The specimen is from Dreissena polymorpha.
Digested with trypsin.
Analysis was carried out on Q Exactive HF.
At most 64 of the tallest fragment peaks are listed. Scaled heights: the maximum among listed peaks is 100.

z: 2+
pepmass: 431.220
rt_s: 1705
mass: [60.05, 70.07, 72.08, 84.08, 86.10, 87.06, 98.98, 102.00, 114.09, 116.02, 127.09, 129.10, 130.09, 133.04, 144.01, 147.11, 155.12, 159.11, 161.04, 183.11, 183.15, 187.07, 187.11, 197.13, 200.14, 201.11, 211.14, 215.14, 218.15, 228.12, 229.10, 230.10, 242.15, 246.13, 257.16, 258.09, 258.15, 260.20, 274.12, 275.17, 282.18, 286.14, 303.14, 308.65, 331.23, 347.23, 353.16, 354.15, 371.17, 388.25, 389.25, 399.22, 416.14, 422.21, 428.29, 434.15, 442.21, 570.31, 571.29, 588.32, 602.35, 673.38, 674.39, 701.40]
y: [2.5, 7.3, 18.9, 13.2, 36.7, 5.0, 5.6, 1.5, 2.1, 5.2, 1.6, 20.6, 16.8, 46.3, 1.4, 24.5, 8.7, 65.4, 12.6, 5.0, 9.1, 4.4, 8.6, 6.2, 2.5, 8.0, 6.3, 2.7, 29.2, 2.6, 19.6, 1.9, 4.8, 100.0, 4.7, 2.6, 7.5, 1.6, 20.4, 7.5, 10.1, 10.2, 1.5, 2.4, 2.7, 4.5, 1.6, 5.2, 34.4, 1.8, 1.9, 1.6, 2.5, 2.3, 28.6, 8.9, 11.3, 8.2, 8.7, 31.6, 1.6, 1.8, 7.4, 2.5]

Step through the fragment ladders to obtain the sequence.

The precursor at m/z 431.220 with charge 2+ has a neutral mass of 860.425 Da.

Starting from water plus a proton (19.018), the y series reads from the C-terminus:
y1 147.11: +128.09 = K
y2 218.15: +71.04 = A
y3 331.23: +113.08 = L/I
y4 428.29: +97.06 = P
y5 588.32: +160.03 = C(+57.02)
y6 701.40: +113.08 = L/I
What remains between the final y ion and the whole peptide (MH+)? 160.03 = C(+57.02)

The b-ion series, read from the N-terminus, with a start of 1.007 (one proton):
b2 274.12: +273.11 = maybe C(+57.02) + L/I, or S + W; order not shown
b3 434.15: +160.03 = C(+57.02)

This spectrum was matched to C[Carbamidomethyl]IC[Carbamidomethyl]PIAK, which has a computed mass of 860.425 Da. Caveat: nothing in these steps tells L from I.

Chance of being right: 0.99
Explained peaks: immonium P (70.07), immonium K-NH3 (84.08), immonium L/I (86.10), y1-H2O (129.10), y1-NH3 (130.09), a1 (133.04), y1 (147.11), int(PI-CO) (183.15), y2-H2O (200.14), int(PI) (211.14), y2 (218.15), int(C[Carbamidomethyl]P-CO) (230.10), a2 (246.13), int(C[Carbamidomethyl]P) (258.09), b2 (274.12), int(PIA) (282.18), y3 (331.23), int(IC[Carbamidomethyl]P) (371.17), b3-H2O (416.14), precursor-H2O^2+ (422.21), y4 (428.29), b3 (434.15), int(C[Carbamidomethyl]PIA) (442.21), y5-NH3 (571.29), y5 (588.32), y6 (701.40)